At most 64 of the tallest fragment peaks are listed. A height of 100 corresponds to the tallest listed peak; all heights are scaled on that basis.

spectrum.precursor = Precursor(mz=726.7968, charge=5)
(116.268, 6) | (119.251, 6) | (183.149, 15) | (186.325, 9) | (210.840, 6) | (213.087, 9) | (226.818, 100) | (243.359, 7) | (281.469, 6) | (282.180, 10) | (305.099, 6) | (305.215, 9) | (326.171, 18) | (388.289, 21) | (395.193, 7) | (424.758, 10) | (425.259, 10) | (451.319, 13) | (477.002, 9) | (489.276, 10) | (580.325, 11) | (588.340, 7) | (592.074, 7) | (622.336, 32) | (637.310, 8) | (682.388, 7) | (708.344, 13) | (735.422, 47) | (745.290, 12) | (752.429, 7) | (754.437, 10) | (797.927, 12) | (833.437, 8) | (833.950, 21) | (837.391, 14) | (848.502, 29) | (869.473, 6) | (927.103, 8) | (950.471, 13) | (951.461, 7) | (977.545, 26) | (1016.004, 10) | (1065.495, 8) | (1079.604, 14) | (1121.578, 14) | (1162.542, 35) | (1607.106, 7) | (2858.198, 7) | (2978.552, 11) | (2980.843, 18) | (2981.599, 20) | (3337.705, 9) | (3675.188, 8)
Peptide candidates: {"(tmtpro)-TDTLLEISVLPLDSYAK(tmtpro)PDIEANYQGR": "very high, 99%"}
Modified residues: a TMTpro tag on the N-terminus and a TMTpro tag on K17
Monoisotopic mass: 3628.9485 Da
Error: -0.3 ppm
Explained intensity: 39%
Backbone bonds with an ion: 13 of 26
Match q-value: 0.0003
Order not shown by the fragments: T1-T3, I7-L12, D13-Y15, N23-R27
Assigned peaks: cleaved tag = 305.215, int(PLD) = 326.171, b3 = 622.336, y5 = 637.310, y6 = 708.344, b4 = 735.422, int(SYAK(tmtpro)) = 754.437, y11 2+ = 797.927, y12 2+ = 833.437, y7 = 837.391, b5 = 848.502, y8 = 950.471, b6 = 977.545, y15 2+ = 1016.004, y9 = 1065.495, y10 = 1162.542

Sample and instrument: Digestion of the proteins employed trypsin. MS instrument: Orbitrap Fusion Lumos.